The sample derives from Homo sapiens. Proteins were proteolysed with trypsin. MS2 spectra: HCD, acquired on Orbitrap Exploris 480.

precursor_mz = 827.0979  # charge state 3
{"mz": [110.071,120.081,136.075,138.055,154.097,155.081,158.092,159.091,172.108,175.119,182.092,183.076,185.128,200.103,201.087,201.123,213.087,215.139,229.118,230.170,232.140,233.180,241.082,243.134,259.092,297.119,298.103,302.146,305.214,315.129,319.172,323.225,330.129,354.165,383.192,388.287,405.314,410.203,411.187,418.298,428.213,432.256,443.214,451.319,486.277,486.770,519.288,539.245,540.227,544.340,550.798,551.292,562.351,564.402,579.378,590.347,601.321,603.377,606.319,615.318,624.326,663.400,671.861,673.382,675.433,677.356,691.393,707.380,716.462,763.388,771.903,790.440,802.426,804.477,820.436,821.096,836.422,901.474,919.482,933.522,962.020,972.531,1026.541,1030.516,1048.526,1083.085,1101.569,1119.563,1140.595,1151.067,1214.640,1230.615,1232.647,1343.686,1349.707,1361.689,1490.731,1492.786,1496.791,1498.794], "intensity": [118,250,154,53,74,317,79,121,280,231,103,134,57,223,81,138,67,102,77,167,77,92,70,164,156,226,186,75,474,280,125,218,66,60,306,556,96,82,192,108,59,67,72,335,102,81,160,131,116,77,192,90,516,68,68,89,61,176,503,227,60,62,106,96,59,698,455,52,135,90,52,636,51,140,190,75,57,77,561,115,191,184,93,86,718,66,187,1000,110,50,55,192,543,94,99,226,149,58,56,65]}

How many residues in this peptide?
Residue count: 20.

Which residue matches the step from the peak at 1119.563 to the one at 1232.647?
The distance between the peaks is 113.084, which fits the residue mass of leucine or isoleucine (L/I), 113.084.

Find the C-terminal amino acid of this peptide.
That is arginine (R).

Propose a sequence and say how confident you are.
QADLEK[TMTpro]EELAEELASSLSGR, 0.99

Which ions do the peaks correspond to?
158.09	y1-NH3
172.11	a2
175.12	y1
182.09	b2-H2O
183.08	b2-NH3
185.13	int. LA
200.10	b2
201.09	int. AE
201.12	int. SL
215.14	int. LE-CO
229.12	int. DL
232.14	y2
241.08	int. EE-H2O
243.13	int. LE
259.09	int. EE
297.12	b3-H2O
298.10	b3-NH3
302.15	y3-NH3
305.21	intact tag
315.13	b3
319.17	y3
330.13	int. AEE
410.20	b4-H2O
411.19	b4-NH3
428.21	b4
432.26	y4
443.21	int. EELA
486.28	b6-H2O²⁺
486.77	b6-NH3²⁺
519.29	y5
539.25	b5-H2O
540.23	b5-NH3
544.34	int. EK[TMTpro]-H2O
550.80	b7-H2O²⁺
551.29	b7-NH3²⁺
562.35	int. EK[TMTpro]
606.32	y6
615.32	b8-H2O²⁺
624.33	b8²⁺
671.86	b9-H2O²⁺
673.38	int. EK[TMTpro]E-H2O
675.43	int. LEK[TMTpro]
677.36	y7
691.39	int. EK[TMTpro]E
707.38	b10-H2O²⁺
771.90	b11-H2O²⁺
790.44	y8
804.48	int. LEK[TMTpro]E
820.44	int. EK[TMTpro]EE
821.10	p-H2O³⁺
836.42	b12-H2O²⁺
901.47	y9-H2O
919.48	y9
962.02	y15²⁺
972.53	b6-NH3
1026.54	y16²⁺
1030.52	y10-H2O
1048.53	y10
1083.09	y17²⁺
1101.57	b7-NH3
1119.56	y11
1140.60	y18²⁺
1214.64	y12-H2O
1230.62	b8-NH3
1232.65	y12
1361.69	y13
1490.73	y14

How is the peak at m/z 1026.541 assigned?
Ion y16²⁺ is the peak at m/z 1026.541: the last 16 residues (EKEELAEELASSLSGR), charge 2+.

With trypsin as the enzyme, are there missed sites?
1; cleavage was missed after K6.